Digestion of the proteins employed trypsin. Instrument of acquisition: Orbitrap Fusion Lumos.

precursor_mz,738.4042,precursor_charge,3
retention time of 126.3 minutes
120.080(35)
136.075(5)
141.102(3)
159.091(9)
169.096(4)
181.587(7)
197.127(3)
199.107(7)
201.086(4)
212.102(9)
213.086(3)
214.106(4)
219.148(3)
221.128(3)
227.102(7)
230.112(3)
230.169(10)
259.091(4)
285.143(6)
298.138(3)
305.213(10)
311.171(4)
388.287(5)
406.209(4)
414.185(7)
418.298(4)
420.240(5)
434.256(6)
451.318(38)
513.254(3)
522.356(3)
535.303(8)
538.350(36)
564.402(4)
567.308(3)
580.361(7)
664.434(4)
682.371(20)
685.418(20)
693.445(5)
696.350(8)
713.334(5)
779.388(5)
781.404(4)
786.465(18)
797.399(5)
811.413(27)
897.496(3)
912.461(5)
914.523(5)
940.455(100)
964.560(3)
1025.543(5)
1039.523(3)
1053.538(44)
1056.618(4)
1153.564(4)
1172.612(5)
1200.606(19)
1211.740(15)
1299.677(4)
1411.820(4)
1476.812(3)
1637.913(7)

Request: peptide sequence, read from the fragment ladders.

The 3+ precursor ion, m/z 738.4042, has neutral mass 2212.191 Da.

Starting from water plus a proton (19.018), the y series reads from the C-terminus:
y1 451.318: +432.300 = K(+304.21)
y2 538.350: +87.032 = S
y3 685.418: +147.068 = F
y4 786.465: +101.047 = T
y5 914.523: +128.058 = Q
Subtract the last y ion from the whole peptide (MH+): 1298.68 = unidentified residues

b ions: N-terminus first, starting mass one proton (1.007):
b1 434.256: +433.249 = E with the terminal +304.21
b2 535.303: +101.047 = T
b3 682.371: +147.068 = F
b4 811.413: +129.042 = E
b5 940.455: +129.042 = E
b6 1053.538: +113.083 = L/I
b7 1200.606: +147.068 = F
b8 1299.677: +99.071 = V

Calculated mass 2212.191 Da; matched peptide [+304.2071]-ETFEELFVQTFSK[+304.2071]. The masses do not tell L from I, so that choice is not read from the ladders.

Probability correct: 0.99
Peak assignments:
* 120.080 = F immonium
* 212.102 = int QT-18
* 230.112 = int QT
* 259.091 = int EE
* 305.213 = tag ion
* 434.256 = b1
* 451.318 = y1
* 535.303 = b2
* 538.350 = y2
* 682.371 = b3
* 685.418 = y3
* 786.465 = y4
* 811.413 = b4
* 897.496 = y5-17
* 912.461 = a5
* 914.523 = y5
* 940.455 = b5
* 1025.543 = a6
* 1053.538 = b6
* 1172.612 = a7
* 1200.606 = b7
* 1299.677 = b8